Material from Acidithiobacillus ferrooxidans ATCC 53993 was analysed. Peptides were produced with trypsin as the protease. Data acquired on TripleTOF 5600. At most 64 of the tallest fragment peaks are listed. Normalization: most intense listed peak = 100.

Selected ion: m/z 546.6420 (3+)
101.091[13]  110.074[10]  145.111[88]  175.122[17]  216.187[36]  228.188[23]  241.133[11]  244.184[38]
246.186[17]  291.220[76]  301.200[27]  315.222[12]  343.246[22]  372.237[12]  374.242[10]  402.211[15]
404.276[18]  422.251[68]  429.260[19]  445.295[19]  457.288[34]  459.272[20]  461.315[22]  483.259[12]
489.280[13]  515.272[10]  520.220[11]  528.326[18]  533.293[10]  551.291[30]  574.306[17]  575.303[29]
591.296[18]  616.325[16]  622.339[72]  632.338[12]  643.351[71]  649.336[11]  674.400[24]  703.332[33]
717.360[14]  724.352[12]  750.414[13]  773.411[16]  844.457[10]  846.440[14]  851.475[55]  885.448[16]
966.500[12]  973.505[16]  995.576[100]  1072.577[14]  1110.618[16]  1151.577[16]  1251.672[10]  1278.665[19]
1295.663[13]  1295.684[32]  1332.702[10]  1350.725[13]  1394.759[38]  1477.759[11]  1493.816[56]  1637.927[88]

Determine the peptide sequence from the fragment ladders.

The precursor ion at m/z 546.6420 carries charge 3+, so its neutral mass is 1636.904 Da.

The y ions, taken from the C-terminus, build up from water plus a proton (19.018):
y1 291.220: +272.202 = K(+144.10)
y2 422.251: +131.031 = M
y3 551.291: +129.040 = E
y4 622.339: +71.048 = A
y6 995.576: +373.237 = possibly K(+144.10) + T
y7 1110.618: +115.042 = D
y9 1295.684: +185.066 = possibly A + N, or G + Q
y10 1394.759: +99.075 = V
The whole peptide (MH+) lies 243.15 above the last y ion, matching V with the terminal +144.10

The b series goes from the N-terminus, and its starting value is a proton (1.007):
b2 343.246: +342.239 = maybe V + V, after taking off the terminal +144.10
b3 457.288: +114.042 = N
b4 528.326: +71.038 = A
b5 643.351: +115.025 = D

These singly charged ions give only part of the sequence: [iTRAQ4plex]-VVNAD<373.237>AEMK[iTRAQ4plex].

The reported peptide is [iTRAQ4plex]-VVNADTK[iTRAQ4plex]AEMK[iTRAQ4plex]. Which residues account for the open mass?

The gap of 373.237 is TK[iTRAQ4plex], calculated 373.245.
Calculated mass 1636.918 Da; observed 1636.904 Da.

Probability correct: 99%
Matched peaks: 995.576 y6+; 145.111 cleaved tag; 1637.927 p+; 291.220 y1+; 622.339 y4+; 643.351 b5+; 422.251 y2+; 1394.759 y10+; 216.187 a1+; 457.288 b3+; 1295.684 y9+; 551.291 y3+; 343.246 b2+; 1278.665 y9-NH3+; 528.326 b4+; 1110.618 y7+; 489.280 y6-H2O++; 533.293 y3-H2O+